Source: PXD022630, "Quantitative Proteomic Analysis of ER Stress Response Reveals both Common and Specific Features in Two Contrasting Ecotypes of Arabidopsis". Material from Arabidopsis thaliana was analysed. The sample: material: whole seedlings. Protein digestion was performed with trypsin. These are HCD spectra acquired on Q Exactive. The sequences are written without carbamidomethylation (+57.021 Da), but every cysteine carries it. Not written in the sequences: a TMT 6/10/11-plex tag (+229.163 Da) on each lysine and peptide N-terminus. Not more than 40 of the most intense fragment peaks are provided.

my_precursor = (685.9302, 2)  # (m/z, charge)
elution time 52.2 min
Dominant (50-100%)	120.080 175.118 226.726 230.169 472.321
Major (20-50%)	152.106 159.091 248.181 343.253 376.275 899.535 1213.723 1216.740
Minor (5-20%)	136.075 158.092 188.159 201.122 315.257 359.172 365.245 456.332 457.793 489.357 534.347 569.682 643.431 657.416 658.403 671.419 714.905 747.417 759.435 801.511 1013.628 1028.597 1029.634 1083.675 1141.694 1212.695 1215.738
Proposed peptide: LQSLLDLALR [0.99]
Formula: C59[13C]4H112N15[15N]O17
Theoretical neutral mass: 1369.8496 Da
Precursor error: -2.7 ppm
Stretches of unproven order: Q2-L4, L5-D6, L7-L9
Assigned peaks:
175.118: y1
472.321: y4
1028.597: y9
343.253: b1
671.419: b4
899.535: b6
158.092: y1-17
315.257: a1
643.431: a4
230.169: tag ion